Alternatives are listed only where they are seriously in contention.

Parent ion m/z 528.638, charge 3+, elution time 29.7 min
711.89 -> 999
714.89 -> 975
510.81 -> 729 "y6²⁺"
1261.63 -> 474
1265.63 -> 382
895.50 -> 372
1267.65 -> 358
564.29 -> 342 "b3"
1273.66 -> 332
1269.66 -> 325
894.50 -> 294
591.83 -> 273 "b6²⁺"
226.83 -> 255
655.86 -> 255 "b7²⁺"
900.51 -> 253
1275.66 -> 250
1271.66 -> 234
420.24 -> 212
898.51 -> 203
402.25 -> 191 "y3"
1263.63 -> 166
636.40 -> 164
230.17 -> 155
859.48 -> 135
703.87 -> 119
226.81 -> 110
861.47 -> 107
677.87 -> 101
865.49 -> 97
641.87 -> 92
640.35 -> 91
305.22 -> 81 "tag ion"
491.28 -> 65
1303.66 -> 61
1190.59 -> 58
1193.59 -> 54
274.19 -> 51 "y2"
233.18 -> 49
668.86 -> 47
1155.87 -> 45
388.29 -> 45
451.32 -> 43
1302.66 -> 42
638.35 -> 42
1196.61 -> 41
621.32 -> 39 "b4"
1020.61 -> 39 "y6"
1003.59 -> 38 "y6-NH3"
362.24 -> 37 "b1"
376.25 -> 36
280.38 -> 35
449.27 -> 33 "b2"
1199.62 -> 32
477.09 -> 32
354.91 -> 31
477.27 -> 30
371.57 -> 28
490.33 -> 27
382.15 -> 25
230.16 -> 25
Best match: (+304.21)-GSDGK(+304.21)EQVR
Match confidence: 0.99
Next best: n/a
Calculated mass: 1582.8924 Da | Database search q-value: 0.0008 | From protein: Uncharacterized protein (Bd2058, Q6MLF3) | Measured neutral mass: 1582.892 Da

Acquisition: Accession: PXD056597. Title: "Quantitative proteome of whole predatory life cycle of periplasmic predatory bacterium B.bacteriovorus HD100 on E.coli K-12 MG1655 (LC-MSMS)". The origin of the sample is Bdellovibrio bacteriovorus HD100. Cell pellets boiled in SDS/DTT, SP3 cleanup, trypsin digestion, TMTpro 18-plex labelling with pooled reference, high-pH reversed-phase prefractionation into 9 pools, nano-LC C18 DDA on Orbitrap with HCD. Experimental condition: strain: HD100 and K-12 MG1655; material: cell pellet; genotype: wild type; medium: Ca/HEPES buffer. For digestion, trypsin was used. Spectra from Orbitrap Fusion Lumos.